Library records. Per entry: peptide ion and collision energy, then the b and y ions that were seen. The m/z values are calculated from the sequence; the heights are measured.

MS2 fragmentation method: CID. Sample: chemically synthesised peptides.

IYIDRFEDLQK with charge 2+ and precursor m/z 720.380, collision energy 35
275.171 / 276 "y2"
277.155 / 640 "b2"
388.255 / 3169 "y3"
390.200 / 114 "y6++"
390.239 / 114 "b3"
468.251 / 854 "y7++"
469.243 / 34 "b7++"
503.282 / 1298 "y4"
505.266 / 345 "b4"
525.764 / 104 "y8++"
526.756 / 421 "b8++"
582.306 / 792 "y9++"
583.298 / 155 "b9++"
632.325 / 237 "y5"
647.327 / 140 "b10++"
661.367 / 721 "b5"
663.838 / 1071 "y10++"
779.393 / 392 "y6"
808.435 / 386 "b6"
935.495 / 1412 "y7"
937.478 / 2351 "b7"
1050.521 / 532 "y8"
1052.505 / 10000 "b8"
1163.605 / 845 "y9"
1165.589 / 3127 "b9"
1293.647 / 3838 "b10"
1326.669 / 103 "y10"

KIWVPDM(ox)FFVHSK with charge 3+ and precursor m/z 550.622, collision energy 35
186.106 / 207 "y3++"
234.145 / 1583 "y2"
242.186 / 937 "b2"
264.171 / 138 "b4++"
309.174 / 860 "y5++"
370.211 / 353 "b6++"
371.204 / 1758 "y3"
382.708 / 1564 "y6++"
428.266 / 1580 "b3"
443.728 / 1617 "b7++"
456.226 / 6226 "y7++"
470.272 / 3855 "y4"
513.739 / 1913 "y8++"
517.262 / 1184 "b8++"
527.334 / 7559 "b4"
562.266 / 9536 "y9++"
590.797 / 687 "b9++"
611.800 / 3860 "y10++"
617.341 / 5635 "y5"
624.387 / 328 "b5"
640.331 / 425 "b10++"
704.840 / 10000 "y11++"
708.860 / 2603 "b11++"
739.414 / 3940 "b6"
752.376 / 2433 "b12++"
761.382 / 9858 "y12++"
764.409 / 4622 "y6"
886.449 / 1664 "b7"
911.444 / 455 "y7"
1026.471 / 260 "y8"
1033.518 / 418 "b8"
1123.524 / 2576 "y9"
1180.586 / 221 "b9"
1222.593 / 258 "y10"
1279.654 / 171 "b10"

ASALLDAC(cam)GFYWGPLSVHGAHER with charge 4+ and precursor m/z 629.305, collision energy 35
221.114 / 41 "y3++"
230.114 / 112 "b3"
236.117 / 9 "y6+++"
269.140 / 37 "y7+++"
285.143 / 95 "y5++"
298.151 / 129 "y8+++"
304.162 / 62 "y2"
335.846 / 78 "y9+++"
343.198 / 747 "b4"
353.673 / 91 "y6++"
368.197 / 626 "y10+++"
387.204 / 324 "y11+++"
403.207 / 27 "y7++"
441.220 / 176 "y3"
446.723 / 304 "y8++"
449.230 / 2869 "y12+++"
456.282 / 2021 "b5"
503.585 / 2551 "y13+++"
512.258 / 208 "y4"
551.791 / 4165 "y10++"
569.279 / 159 "y5"
571.309 / 1766 "b6"
571.615 / 1766 "y15+++"
580.302 / 7617 "y11++"
642.346 / 396 "b7"
648.637 / 463 "y17+++"
673.342 / 10000 "y12++"
686.979 / 4500 "y18+++"
706.338 / 54 "y6"
724.674 / 4946 "y19+++"
737.686 / 292 "b21+++"
754.873 / 5718 "y13++"
762.369 / 1429 "y20+++"
786.048 / 1753 "y21+++"
802.376 / 308 "b8"
805.406 / 89 "y7"
815.059 / 156 "y22+++"
828.408 / 771 "y14++"
856.918 / 2313 "y15++"
859.398 / 741 "b9"
892.438 / 40 "y8"
936.934 / 228 "y16++"
972.452 / 60 "y17++"
973.467 / 61 "b18++"
1005.522 / 20 "y9"
1006.466 / 1857 "b10"
1029.966 / 87 "y18++"
1086.508 / 10 "y19++"
1102.575 / 47 "y10"
1169.530 / 1652 "b11"
1170.547 / 751 "b22++"
1355.609 / 30 "b12"
1412.630 / 51 "b13"

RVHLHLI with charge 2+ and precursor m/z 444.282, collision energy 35
132.102 / 30 "y1"
245.186 / 1168 "y2"
248.168 / 20 "y4++"
253.664 / 14 "b4++"
256.177 / 113 "b2"
322.193 / 8892 "b5++"
366.232 / 74 "y6++"
378.735 / 10000 "b6++"
382.245 / 1091 "y3"
393.236 / 576 "b3"
495.329 / 360 "y4"
506.320 / 1643 "b4"
632.388 / 122 "y5"
643.379 / 3076 "b5"
731.456 / 83 "y6"
756.463 / 152 "b6"

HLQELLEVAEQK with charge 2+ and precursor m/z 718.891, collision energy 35
251.150 / 3821 "b2"
275.171 / 1259 "y2"
379.209 / 537 "b3"
404.214 / 1387 "y3"
432.235 / 974 "b7++"
465.269 / 887 "y8++"
475.251 / 3320 "y4"
481.769 / 914 "b8++"
508.251 / 3040 "b4"
517.287 / 1500 "b9++"
574.320 / 3787 "y5"
581.809 / 1025 "b10++"
621.336 / 3096 "b5"
645.838 / 3835 "b11++"
650.361 / 759 "y11++"
703.362 / 5859 "y6"
734.420 / 2379 "b6"
816.446 / 3555 "y7"
863.462 / 3665 "b7"
929.530 / 3206 "y8"
962.531 / 5200 "b8"
1033.568 / 3181 "b9"
1058.573 / 2837 "y9"
1162.610 / 4727 "b10"
1186.631 / 10000 "y10"
1290.669 / 2852 "b11"
1299.715 / 2328 "y11"